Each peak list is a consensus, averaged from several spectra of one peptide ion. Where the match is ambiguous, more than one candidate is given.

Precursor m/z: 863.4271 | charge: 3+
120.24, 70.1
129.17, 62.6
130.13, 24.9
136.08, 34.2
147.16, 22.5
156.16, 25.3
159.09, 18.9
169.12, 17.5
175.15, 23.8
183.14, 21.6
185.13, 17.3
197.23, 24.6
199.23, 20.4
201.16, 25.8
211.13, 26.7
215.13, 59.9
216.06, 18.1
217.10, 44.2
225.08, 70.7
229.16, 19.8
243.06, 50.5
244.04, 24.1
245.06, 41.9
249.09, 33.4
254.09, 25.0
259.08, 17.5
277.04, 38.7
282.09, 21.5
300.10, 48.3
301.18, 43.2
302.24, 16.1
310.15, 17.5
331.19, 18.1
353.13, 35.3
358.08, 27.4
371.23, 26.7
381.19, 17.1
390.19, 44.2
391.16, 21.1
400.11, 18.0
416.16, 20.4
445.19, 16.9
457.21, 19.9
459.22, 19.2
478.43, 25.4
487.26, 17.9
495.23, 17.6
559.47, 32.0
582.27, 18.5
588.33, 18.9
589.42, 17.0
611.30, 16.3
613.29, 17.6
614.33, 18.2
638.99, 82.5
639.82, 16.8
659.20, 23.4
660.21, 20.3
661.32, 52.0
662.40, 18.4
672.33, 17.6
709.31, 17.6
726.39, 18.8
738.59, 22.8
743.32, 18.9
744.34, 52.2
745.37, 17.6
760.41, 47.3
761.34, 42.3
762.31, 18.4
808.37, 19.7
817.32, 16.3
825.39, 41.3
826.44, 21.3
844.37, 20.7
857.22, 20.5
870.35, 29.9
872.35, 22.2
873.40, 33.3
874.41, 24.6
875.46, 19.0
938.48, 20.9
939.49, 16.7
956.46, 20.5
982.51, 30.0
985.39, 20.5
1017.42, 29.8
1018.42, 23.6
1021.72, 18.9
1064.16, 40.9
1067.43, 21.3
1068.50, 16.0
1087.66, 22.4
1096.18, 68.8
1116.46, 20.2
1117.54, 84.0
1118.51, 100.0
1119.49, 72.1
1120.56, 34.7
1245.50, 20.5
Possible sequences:
1. KETGGYYAFVEFEELSGVHNALK, high
Formula: C119H174N28O37
Explained intensity: 20%
Backbone bonds with an ion: 13 of 22
Fragment annotation: y1+ +K at 147.16 | y3+ +AL at 331.19 | y4+ +N at 445.19 | y5+ +H at 582.27 | y8+ +SGV at 825.39 | y9+ +L at 938.48 | y10+ +E at 1067.43 | y12++ +FE at 672.33 | y20+++ at 744.34 | b4+ at 416.16 | b8+ at 870.35 | b9+ +F at 1017.42 | b10+ +V at 1116.46 | b11+ +E at 1245.50 | y1-H2O+ at 129.17 | imm F at 120.24 | imm Y at 136.08 | y8+ isotope at 826.44 | b9+ isotope at 1018.42 | y10+ isotope at 1068.50

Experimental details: Material from Zea mays was analysed. Spectra were acquired by HCD fragmentation. Fragment m/z values are accurate only to about 0.5.